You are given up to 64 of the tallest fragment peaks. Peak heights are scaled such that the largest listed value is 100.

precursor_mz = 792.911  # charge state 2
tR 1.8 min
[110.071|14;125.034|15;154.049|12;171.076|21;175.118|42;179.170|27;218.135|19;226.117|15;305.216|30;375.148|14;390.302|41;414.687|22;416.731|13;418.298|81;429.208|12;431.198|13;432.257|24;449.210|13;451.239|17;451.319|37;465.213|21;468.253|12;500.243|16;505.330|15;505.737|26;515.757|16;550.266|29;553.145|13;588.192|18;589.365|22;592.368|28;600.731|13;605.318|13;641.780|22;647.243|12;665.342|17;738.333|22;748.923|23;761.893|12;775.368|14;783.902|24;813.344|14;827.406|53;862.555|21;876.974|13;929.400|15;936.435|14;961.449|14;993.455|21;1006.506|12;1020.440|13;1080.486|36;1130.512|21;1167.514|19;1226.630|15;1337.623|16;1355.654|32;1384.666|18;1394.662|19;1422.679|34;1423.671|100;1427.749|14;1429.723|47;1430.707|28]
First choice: [TMTpro]-LSSGGGSSSETVGR
ID confidence: 90%
Modifications: a TMTpro tag on the N-terminus | Elemental formula: C57[13C]7H110N18[15N]2O26 | Bonds covered: 6 of 13 | Protein's organism: Homo sapiens
Interpreted peaks: {"175.118": "y1+", "305.216": "cleaved tag", "390.302": "a1+", "418.298": "b1+", "432.257": "y4+", "505.330": "b2+", "592.368": "b3+", "783.902": "p-H2O++", "936.435": "y10+", "993.455": "y11+", "1006.506": "b9-H2O+", "1080.486": "y12+", "1167.514": "y13+"}

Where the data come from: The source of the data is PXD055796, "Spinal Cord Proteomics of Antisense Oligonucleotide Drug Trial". The analysed material came from Homo sapiens. Sample conditions: run type: fraction series; material: spinal cord tissue; extract: high-pH reversed-phase peptide fraction; fraction: 60. Digestion was done with trypsin. The mass spectrometer used was Orbitrap Astral, with HCD as the fragmentation method.